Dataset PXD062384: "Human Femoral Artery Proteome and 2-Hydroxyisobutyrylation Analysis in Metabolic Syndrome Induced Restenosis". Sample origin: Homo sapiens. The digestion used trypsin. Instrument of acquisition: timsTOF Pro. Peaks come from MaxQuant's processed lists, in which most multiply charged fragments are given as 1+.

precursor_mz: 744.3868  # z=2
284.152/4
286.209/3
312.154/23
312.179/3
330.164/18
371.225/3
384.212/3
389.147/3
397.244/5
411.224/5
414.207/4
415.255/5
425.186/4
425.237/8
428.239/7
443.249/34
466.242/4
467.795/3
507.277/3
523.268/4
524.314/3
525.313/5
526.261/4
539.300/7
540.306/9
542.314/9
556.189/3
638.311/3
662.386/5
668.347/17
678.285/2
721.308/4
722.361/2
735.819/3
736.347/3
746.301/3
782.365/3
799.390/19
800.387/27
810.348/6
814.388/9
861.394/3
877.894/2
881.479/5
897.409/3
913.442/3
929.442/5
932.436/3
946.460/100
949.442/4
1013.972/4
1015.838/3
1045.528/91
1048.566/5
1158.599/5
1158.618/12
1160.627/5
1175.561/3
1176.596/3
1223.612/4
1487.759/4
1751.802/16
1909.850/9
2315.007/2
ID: ESLIVFMEQVHR - 99%
Modified residues: none
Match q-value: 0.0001
Protein: Inactive carboxypeptidase-like protein X2 (CPXM2, Q8N436)
Position in protein: 631-642
Taxon: Homo sapiens
Neutral mass: 1486.759 Da
Residues whose order the peaks leave open: E1-L3, Q9-V10, H11-R12
Peak assignments:
| m/z | ion |
|---|---|
| 312.154 | b3-H2O |
| 312.179 | y2 |
| 330.164 | b3 |
| 389.147 | internal-MEQ |
| 415.255 | a4 |
| 425.237 | b4-H2O |
| 443.249 | b4 |
| 523.268 | y8²⁺ |
| 524.314 | b5-H2O |
| 539.300 | y4 |
| 542.314 | b5 |
| 668.347 | y5 |
| 782.365 | y6-NH3 |
| 799.390 | y6 |
| 929.442 | y7-NH3 |
| 946.460 | y7 |
| 1045.528 | y8 |
| 1158.599 | b10-H2O |
| 1158.618 | y9 |
| 1176.596 | b10 |
| 1487.759 | precursor |